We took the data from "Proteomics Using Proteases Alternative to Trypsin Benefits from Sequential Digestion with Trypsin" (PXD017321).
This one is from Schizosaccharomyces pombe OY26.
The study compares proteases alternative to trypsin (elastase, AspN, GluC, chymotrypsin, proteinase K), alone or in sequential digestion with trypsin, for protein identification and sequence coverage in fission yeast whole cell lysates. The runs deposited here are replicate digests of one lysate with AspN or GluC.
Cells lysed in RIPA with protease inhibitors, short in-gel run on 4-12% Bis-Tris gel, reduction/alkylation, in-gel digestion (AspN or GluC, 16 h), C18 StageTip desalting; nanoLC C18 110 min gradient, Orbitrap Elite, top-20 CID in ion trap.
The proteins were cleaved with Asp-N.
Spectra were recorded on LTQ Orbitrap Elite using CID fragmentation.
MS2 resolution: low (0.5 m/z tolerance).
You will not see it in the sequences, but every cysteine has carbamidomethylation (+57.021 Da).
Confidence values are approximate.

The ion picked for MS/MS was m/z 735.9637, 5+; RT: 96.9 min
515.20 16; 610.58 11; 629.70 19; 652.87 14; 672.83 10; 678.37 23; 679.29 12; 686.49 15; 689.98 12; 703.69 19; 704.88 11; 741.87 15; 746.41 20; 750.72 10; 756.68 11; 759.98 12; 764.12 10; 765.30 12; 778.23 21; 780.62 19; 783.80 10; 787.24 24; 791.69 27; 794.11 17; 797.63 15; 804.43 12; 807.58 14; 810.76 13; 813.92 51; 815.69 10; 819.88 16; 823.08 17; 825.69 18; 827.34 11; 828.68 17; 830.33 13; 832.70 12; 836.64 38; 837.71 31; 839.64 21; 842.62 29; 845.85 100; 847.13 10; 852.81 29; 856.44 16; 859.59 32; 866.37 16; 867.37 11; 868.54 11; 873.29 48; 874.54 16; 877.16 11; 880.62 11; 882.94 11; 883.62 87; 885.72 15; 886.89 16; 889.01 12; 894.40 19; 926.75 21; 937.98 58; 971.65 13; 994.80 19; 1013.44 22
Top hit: DVHPWVKKIDTLAAEFPAHTNYLYTSYNASSH
Certainty: 90%
Modifications: none; Chemical formula: C169H243N43O50; Mass error: +0.7 ppm; Bonds covered: 5 of 31; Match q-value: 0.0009; From protein: Carbamoyl phosphate synthase arginine-specific large chain, mitochondrial (arg4, O94313); Location: 591-622; Organism: Schizosaccharomyces pombe; Measured neutral mass: 3674.782 Da; Stretches of unproven order: D1-Y22, L23-Y24, N28-H32
Peaks accounted for: y5 515.20, y6 678.37, y7 765.30, y8 866.37, b22+++ 845.85, y6 13C 679.29, y8 13C 867.37